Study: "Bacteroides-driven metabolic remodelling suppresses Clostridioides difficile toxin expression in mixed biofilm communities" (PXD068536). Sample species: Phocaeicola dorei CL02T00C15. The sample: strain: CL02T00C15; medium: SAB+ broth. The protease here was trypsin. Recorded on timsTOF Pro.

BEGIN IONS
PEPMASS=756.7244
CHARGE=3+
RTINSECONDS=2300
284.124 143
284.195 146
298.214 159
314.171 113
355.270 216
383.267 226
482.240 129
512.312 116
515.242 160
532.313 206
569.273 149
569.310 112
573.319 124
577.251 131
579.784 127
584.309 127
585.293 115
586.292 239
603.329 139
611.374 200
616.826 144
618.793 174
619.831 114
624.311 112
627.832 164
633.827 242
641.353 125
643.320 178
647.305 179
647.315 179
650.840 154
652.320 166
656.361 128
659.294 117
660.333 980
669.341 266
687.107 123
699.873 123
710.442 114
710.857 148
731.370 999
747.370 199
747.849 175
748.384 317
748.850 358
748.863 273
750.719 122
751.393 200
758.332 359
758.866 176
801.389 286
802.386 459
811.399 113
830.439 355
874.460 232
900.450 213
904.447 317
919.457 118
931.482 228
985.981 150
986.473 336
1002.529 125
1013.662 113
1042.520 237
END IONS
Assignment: AIIYADKTENFATVAGQEAQK
Reliability: 99%
Competing matches: none found
Precursor error: +3.5 ppm | Cleavages seen: 10 of 20 | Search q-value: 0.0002 | Source protein: Orotidine 5'-phosphate decarboxylase (pyrF, A0AA95HK84) | Protein's organism: Phocaeicola dorei | Order not fixed by the main ion series: A1-I2, D6-K7, T8-F11, G16-K21
Annotation: 298.214 = b3, 532.313 = b5, 585.293 = y5-H2O, 586.292 = y5-NH3, 633.827 = b11^2+, 660.333 = y6, 669.341 = b12^2+, 710.857 = b13-H2O^2+, 731.370 = y7, 747.370 = y14^2+, 750.719 = precursor-H2O^3+, 830.439 = y8, 904.447 = y17^2+, 931.482 = y9, 985.981 = y18^2+, 1002.529 = y10, 1042.520 = y19^2+
Apparently also in the isolation window: IIGVVEVNTPDQAR [z=2] - 383.267 = b4, 611.374 = b6, 710.442 = b7, 801.389 = y7, 900.450 = y8